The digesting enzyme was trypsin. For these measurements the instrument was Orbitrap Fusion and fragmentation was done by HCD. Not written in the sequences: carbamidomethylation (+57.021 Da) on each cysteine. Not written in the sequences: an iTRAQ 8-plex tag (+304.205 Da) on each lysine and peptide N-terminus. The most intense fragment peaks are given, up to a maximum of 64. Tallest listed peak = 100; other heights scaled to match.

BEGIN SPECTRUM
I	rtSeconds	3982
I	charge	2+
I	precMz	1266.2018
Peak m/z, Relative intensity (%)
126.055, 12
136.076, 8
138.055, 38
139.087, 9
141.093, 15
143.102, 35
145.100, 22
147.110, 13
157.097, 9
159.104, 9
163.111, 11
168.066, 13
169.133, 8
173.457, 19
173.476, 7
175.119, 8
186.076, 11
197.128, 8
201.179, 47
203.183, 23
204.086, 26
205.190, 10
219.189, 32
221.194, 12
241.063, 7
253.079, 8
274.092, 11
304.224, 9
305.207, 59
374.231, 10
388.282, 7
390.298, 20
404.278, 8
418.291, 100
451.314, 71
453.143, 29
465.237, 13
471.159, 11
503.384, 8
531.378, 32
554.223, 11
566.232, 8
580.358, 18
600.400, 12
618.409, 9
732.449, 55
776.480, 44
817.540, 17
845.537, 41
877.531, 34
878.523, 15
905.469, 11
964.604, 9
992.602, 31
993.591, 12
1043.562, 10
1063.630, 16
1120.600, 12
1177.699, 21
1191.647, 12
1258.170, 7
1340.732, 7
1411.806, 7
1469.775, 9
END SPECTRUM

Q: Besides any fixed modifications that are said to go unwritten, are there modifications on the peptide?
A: No, there is none to report.

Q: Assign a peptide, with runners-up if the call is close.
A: LLSNLFANYAGADTPVEK
Est. probability: 99%

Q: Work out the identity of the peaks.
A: 136.076 imm(Y); 169.133 PV-CO internal; 197.128 PV internal; 390.298 a1; 418.291 b1; 451.314 y1; 503.384 a2; 531.378 b2; 580.358 y2; 600.400 b3-H2O; 618.409 b3; 732.449 b4; 776.480 y4; 817.540 a5; 845.537 b5; 877.531 y5; 964.604 a6; 992.602 b6; 1063.630 b7; 1120.600 y8; 1177.699 b8; 1191.647 y9; 1340.732 b9; 1411.806 b10

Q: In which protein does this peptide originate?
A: Myosin-7 (MYH7, P79293), residues 616 to 633; the same sequence is also encoded elsewhere (other genes: 13).